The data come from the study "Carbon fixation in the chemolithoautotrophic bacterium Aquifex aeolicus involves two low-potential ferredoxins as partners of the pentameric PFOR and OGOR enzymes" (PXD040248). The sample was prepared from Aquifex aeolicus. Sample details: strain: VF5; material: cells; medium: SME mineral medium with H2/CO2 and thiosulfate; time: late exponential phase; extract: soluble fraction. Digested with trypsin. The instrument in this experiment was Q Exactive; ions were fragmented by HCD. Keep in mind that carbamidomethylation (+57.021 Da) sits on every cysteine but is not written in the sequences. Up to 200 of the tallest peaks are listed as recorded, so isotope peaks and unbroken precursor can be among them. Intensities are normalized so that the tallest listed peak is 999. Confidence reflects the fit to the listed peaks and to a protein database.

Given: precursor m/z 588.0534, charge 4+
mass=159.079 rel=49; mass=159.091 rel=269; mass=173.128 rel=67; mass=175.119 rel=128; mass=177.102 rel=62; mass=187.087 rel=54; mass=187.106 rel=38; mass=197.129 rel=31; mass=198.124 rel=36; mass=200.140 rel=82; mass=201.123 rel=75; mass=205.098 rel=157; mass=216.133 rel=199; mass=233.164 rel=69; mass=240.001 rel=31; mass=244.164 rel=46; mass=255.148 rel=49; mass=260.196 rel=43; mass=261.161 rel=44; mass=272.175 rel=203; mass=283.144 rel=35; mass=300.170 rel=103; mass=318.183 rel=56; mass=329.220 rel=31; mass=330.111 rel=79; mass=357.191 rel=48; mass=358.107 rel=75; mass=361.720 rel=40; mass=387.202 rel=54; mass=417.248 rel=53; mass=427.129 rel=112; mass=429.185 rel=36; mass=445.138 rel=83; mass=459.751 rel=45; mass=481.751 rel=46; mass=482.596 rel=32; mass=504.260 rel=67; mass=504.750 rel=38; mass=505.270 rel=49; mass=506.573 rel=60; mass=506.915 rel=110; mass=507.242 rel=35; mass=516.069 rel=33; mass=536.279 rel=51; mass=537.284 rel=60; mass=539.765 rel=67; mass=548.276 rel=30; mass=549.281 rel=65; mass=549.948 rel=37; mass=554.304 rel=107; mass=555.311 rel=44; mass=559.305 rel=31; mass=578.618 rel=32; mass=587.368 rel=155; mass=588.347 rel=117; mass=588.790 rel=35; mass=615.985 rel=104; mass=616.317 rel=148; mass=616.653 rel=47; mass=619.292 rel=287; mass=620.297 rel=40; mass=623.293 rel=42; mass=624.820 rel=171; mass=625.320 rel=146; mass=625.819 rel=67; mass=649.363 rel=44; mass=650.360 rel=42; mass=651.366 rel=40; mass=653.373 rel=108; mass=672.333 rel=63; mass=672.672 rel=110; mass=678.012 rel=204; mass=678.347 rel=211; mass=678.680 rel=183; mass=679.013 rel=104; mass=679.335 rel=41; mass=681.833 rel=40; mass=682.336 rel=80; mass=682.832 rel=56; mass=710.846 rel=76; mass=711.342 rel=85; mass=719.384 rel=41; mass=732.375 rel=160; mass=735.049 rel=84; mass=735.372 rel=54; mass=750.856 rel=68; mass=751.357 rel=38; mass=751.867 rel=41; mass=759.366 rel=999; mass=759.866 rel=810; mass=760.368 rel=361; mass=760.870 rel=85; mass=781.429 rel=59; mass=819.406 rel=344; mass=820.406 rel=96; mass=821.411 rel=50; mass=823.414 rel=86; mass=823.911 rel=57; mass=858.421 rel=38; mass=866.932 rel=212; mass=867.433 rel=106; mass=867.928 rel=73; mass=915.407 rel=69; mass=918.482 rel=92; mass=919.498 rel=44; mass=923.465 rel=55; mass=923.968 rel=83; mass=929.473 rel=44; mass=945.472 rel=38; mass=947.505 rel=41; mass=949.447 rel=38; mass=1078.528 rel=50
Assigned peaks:
y1: 175.12
y3: 417.25
y4: 554.30
y5: 653.37
y6: 781.43
y7: 918.48
y7^2: 459.75
y8: 1078.53
y8^2: 539.77
y10^2: 624.82
y11^2: 682.34
y12^2: 710.85
y13^2: 759.37
y13^3: 506.57
y14^2: 823.41
y14^3: 549.28
y15^2: 866.93
y16^2: 923.47
y16^3: 615.99
y17^3: 678.01
b2: 205.10
b3: 318.18
b4: 504.26
y4-NH3: 537.28
y10-NH3^2: 616.32
y13-NH3^2: 750.86
y15-NH3^2: 858.42
b2-H2O: 187.09
b3-H2O: 300.17
a2: 177.10
int LS-CO: 173.13
int SK-H2O: 198.12
int LS: 201.12
int SK: 216.13
int LSK: 329.22
int GIW: 357.19
int WLS: 387.20
W immonium: 159.09
y4 isotope: 555.31
y10^2 isotope: 625.32
y10^2 2nd isotope: 625.82
y17^3 isotope: 678.35
y17^3 2nd isotope: 678.68
y17^3 3rd isotope: 679.01
y11^2 isotope: 682.83
y12^2 isotope: 711.34
y13-NH3^2 isotope: 751.36
y13^2 isotope: 759.87
y13^2 2nd isotope: 760.37
y13^2 3rd isotope: 760.87
y14^2 isotope: 823.91
y15^2 isotope: 867.43
y15^2 2nd isotope: 867.93
y16^2 isotope: 923.97
Putative IDs:
  FGIWLSKPGN(deam)GICHQVHLER, 98%
Precursor error: -0.1 ppm; From protein: Aconitate hydratase A (aco, O67656); Protein positions: 89-108; Taxon: Aquifex aeolicus; Neutral mass: 2348.184 Da